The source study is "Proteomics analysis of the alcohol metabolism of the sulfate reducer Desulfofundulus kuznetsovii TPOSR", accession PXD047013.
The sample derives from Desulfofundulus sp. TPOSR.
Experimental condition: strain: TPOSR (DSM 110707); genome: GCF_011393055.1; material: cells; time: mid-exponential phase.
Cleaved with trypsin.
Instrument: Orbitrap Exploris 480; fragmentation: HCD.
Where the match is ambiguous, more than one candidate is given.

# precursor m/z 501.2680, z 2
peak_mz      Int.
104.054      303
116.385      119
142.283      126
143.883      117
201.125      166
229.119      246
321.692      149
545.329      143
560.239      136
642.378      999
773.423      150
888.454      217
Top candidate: LDMPAWLR [0.99]
PTMs: none; Chemical formula: C46H72N12O11S; Error: +5.0 ppm; Explained intensity: 83%; Backbone bonds with an ion: 4 of 7; Termini: one end was not made by the enzyme
Labelled peaks:
imm(M)	104.054
a2	201.125
b2	229.119
y5++	321.692
y4	545.329
y5	642.378
y6	773.423
y7	888.454